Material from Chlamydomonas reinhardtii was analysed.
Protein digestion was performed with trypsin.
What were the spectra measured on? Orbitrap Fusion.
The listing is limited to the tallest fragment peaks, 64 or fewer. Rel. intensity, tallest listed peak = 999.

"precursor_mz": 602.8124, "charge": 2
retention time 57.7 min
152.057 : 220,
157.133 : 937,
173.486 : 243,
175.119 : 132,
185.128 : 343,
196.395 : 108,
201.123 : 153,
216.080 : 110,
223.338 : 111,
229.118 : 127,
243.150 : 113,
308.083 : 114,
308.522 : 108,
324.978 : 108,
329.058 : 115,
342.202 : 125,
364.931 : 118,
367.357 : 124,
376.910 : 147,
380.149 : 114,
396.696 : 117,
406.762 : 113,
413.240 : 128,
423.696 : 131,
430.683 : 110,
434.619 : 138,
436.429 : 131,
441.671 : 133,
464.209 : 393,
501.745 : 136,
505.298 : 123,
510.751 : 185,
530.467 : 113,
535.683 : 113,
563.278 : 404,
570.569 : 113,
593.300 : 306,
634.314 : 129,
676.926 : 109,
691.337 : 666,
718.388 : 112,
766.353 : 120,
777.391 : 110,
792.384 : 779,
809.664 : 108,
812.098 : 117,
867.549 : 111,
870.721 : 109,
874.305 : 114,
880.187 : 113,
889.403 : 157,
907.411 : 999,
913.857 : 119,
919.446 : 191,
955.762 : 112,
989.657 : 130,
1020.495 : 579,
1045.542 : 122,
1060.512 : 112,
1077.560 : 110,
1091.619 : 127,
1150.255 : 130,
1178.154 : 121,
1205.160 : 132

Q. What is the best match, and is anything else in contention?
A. ALLDTGAVSSDR [99%]

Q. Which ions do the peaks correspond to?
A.
- a2, 157.133
- y1, 175.119
- b2, 185.128
- LD-CO internal, 201.123
- LD internal, 229.118
- LLD internal, 342.202
- y8++, 396.696
- b4, 413.240
- y4, 464.209
- y10-H2O++, 501.745
- y10++, 510.751
- y5, 563.278
- y6, 634.314
- y7, 691.337
- y8, 792.384
- y9-H2O, 889.403
- y9, 907.411
- y10, 1020.495

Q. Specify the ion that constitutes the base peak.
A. m/z: 907.411 | Ion: y9 | Description: the last 9 residues (DTGAVSSDR), charge 1+

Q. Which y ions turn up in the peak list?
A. y1, y4, y5, y6, y7, y8, y9 and y10.

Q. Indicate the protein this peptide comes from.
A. 5-methyltetrahydropteroyltriglutamate--homocysteine methyltransferase (Q39586), residues 315 to 326 (not unique: other genes encoding it, 1).